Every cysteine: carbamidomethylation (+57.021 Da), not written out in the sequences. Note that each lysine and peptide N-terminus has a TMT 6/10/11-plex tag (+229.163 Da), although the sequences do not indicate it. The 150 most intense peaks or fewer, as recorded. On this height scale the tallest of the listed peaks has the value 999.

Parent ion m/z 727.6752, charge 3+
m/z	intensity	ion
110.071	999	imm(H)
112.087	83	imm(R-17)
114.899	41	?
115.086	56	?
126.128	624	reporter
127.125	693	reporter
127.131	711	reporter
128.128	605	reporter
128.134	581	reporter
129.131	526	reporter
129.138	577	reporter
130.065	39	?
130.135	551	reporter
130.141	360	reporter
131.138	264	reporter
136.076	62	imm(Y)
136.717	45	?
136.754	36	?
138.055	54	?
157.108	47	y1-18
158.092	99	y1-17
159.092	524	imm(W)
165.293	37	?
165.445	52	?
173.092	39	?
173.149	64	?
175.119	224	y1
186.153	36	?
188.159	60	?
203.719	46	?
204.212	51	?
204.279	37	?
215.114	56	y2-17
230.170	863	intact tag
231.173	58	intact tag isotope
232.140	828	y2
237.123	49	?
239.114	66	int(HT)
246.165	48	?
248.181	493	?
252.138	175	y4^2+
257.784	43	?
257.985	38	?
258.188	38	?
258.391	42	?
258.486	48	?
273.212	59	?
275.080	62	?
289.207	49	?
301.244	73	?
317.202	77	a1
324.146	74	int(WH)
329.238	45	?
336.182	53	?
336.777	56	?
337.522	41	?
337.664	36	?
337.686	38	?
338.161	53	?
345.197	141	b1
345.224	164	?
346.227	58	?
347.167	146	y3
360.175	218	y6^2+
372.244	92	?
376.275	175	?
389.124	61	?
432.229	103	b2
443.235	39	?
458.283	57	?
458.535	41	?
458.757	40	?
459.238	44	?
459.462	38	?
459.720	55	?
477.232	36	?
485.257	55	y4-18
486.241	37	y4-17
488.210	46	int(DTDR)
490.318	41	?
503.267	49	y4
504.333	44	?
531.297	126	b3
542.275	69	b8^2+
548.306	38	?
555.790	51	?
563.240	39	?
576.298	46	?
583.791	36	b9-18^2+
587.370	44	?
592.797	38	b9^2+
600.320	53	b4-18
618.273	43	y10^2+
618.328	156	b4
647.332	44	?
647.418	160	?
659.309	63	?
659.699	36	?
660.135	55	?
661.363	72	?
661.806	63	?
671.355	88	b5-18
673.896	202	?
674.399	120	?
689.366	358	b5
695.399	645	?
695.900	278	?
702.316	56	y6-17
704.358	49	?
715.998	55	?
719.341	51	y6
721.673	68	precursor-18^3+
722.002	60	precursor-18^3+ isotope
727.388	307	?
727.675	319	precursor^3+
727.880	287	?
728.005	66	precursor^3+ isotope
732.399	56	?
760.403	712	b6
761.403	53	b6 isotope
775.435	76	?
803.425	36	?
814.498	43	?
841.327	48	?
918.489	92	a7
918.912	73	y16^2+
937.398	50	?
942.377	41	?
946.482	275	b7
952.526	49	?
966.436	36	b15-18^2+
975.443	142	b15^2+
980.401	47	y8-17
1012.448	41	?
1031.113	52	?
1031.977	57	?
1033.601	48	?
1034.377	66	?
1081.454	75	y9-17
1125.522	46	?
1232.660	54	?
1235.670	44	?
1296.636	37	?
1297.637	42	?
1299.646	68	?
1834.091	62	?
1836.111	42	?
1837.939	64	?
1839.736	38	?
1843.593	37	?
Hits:
1. DSVSAAWHTYDTDRDGR, 0.99
Modifications: only the fixed ones
Chemical formula: C89[13C]4H138N27[15N]O33
Monoisotopic mass: 2180.0086 Da
Share of listed intensity explained: 66%
Bonds covered: 14 of 16
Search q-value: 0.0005
Protein: Reticulocalbin-3 (Rcn3, Q8BH97)
Taxon: Mus musculus
Neutral mass: 2180.004 Da
Order not fixed by the main ion series: Y10-D11, T12-D13

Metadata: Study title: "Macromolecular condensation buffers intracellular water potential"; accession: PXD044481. Sample source (organism): Mus musculus. Recorded for this sample: material: primary lung fibroblasts; tmt channels: control, hypoosmotic, hyperosmotic, low temperature, high temperature (duplicates) mixed in one run. Enzyme: trypsin. Fragment spectra were generated by HCD and measured on Q Exactive.